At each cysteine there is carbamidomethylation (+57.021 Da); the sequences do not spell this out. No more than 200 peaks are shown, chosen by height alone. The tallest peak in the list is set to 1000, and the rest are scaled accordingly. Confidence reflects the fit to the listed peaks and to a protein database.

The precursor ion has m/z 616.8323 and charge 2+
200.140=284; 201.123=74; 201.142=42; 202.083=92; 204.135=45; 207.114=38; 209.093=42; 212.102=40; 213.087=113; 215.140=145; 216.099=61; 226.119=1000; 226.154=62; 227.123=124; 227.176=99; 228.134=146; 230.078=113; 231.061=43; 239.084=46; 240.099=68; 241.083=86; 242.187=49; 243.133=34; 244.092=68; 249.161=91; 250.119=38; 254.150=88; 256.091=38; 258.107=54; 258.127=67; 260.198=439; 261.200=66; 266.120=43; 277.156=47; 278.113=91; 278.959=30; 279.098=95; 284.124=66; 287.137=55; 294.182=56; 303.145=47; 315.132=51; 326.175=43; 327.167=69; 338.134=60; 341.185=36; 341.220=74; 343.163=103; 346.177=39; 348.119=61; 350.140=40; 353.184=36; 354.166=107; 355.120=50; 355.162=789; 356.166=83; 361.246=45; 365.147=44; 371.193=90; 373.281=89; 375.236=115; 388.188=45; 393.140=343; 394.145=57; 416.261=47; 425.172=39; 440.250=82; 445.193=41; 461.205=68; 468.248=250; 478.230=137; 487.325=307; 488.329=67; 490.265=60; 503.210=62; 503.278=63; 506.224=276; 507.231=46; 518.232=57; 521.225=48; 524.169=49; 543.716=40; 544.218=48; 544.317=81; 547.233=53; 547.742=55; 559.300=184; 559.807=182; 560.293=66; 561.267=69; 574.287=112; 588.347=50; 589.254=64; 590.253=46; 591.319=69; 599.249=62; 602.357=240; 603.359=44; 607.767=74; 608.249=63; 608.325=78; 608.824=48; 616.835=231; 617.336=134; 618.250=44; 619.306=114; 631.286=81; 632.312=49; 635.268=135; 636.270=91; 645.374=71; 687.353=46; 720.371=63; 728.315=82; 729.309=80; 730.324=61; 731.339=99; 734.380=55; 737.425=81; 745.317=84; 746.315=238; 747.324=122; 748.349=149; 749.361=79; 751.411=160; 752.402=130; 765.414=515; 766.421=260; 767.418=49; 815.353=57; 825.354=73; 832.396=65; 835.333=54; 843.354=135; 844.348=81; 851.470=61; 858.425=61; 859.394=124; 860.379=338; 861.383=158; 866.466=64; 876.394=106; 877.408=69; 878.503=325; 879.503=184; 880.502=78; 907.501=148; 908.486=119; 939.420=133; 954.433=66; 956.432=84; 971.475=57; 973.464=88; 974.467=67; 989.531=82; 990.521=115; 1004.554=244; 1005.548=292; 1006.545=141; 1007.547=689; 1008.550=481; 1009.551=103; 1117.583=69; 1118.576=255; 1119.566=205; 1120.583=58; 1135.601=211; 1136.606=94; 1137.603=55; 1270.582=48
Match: PQEIYDNILK
Conf.: confident, 99%
Molecular formula: C56H89N13O18
Error: +4.2 ppm
Source protein: Apolipophorin isoform X1 (LOC113521068, A0A6J1X726)
Position in protein: 686-695
Observed mass: 1231.650 Da
Specificity: one end was not made by the enzyme
Assignments:
m/z 260.198: y2
m/z 373.281: y3
m/z 487.325: y4
m/z 602.357: y5
m/z 765.414: y6
m/z 878.503: y7
m/z 1007.547: y8
m/z 1135.601: y9
m/z 226.119: b2
m/z 355.162: b3
m/z 468.248: b4
m/z 860.379: b7
m/z 973.464: b8
m/z 242.187: y2-H2O
m/z 989.531: y8-H2O
m/z 990.521: y8-NH3
m/z 1117.583: y9-H2O
m/z 1118.576: y9-NH3
m/z 559.300: y9-H2O 2+
m/z 209.093: b2-NH3
m/z 338.134: b3-NH3
m/z 729.309: b6-NH3
m/z 843.354: b7-NH3
m/z 956.432: b8-NH3
m/z 327.167: a3
m/z 440.250: a4
m/z 608.325: p-NH3 2+
m/z 616.835: p 2+
m/z 200.140: int(NI-CO)
m/z 202.083: int(DN-CO)
m/z 215.140: int(EI-CO)
m/z 227.176: int(IL)
m/z 228.134: int(NI)
m/z 230.078: int(DN)
m/z 240.099: int(QE-H2O)
m/z 243.133: int(EI)
m/z 249.161: int(IY-CO)
m/z 258.107: int(QE)
m/z 277.156: int(IY)
m/z 279.098: int(YD)
m/z 341.220: int(NIL)
m/z 343.163: int(DNI)
m/z 353.184: int(QEI-H2O)
m/z 371.193: int(QEI)
m/z 393.140: int(YDN)
m/z 506.224: int(IYDN)
m/z 521.225: int(EIYD)
m/z 201.142: int(NI-CO) 13C
m/z 227.123: b2 13C
m/z 261.200: y2 13C
m/z 356.166: b3 13C
m/z 394.145: int(YDN) 13C
m/z 488.329: y4 13C
m/z 507.231: int(IYDN) 13C
m/z 559.807: y9-H2O 2+ 13C
m/z 603.359: y5 13C
m/z 608.824: p-NH3 2+ 13C
m/z 617.336: p 2+ 13C
m/z 766.421: y6 13C
m/z 767.418: y6 13C2
m/z 861.383: b7 13C
m/z 879.503: y7 13C
m/z 880.502: y7 13C2
m/z 974.467: b8 13C
m/z 1008.550: y8 13C
m/z 1009.551: y8 13C2
m/z 1136.606: y9 13C
m/z 1137.603: y9 13C2

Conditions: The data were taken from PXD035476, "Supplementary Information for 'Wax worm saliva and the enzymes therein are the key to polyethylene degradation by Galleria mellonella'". In terms of species, the sample is from Galleria mellonella. Recorded for this sample: material: saliva; time: larva; medium: beeswax. Proteolytic enzyme: trypsin. MS/MS acquired on Q Exactive HF.